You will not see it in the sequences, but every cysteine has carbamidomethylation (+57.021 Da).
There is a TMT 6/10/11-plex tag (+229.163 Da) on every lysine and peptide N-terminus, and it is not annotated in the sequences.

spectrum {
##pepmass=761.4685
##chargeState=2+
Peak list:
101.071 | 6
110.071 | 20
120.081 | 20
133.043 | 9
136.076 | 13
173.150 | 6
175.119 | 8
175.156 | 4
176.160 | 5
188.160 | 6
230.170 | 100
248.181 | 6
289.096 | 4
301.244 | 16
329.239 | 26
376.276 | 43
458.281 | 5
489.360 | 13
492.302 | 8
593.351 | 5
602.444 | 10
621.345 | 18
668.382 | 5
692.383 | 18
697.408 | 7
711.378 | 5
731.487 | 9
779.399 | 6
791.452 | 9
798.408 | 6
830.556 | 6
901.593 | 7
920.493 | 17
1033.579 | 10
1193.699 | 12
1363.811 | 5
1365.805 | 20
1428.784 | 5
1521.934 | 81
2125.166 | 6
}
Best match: VYEAVELLK
ID confidence: very strong, 99%
Modifications: only the fixed ones
Molecular formula: C66[13C]8H122N12[15N]2O19
Calculated mass: 1520.9220 Da
Precursor mass error: +0.3 ppm
Matched intensity: 72%
Bond coverage: 8 of 8
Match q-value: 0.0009
Source protein: Gem-associated protein 5 (GEMIN5, Q8TEQ6)
Position in protein: 991-999
Species: Homo sapiens
Observed mass: 1520.922 Da
Ion assignments: [(136.076, "imm Y"), (230.170, "tag ion"), (301.244, "a1+"), (329.239, "b1+"), (376.276, "y1+"), (489.360, "y2+"), (492.302, "b2+"), (593.351, "a3+"), (602.444, "y3+"), (621.345, "b3+"), (692.383, "b4+"), (731.487, "y4+"), (791.452, "b5+"), (830.556, "y5+"), (901.593, "y6+"), (920.493, "b6+"), (1033.579, "b7+"), (1193.699, "y8+"), (1521.934, "p+")]

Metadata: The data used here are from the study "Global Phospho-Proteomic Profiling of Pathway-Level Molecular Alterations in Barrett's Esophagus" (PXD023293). The sample comes from Homo sapiens. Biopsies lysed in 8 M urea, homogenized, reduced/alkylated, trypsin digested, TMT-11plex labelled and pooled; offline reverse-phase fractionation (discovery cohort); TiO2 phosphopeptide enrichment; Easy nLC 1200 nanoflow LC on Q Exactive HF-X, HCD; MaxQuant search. The sample: material: esophageal biopsy; multiplexed: Barrett's esophagus, paired adjacent normal and non-Barrett's control biopsies. Proteins were proteolysed with trypsin. MS instrument: Q Exactive HF-X. Fragment m/z values are singly charged equivalents where a charge could be assigned, and as recorded otherwise.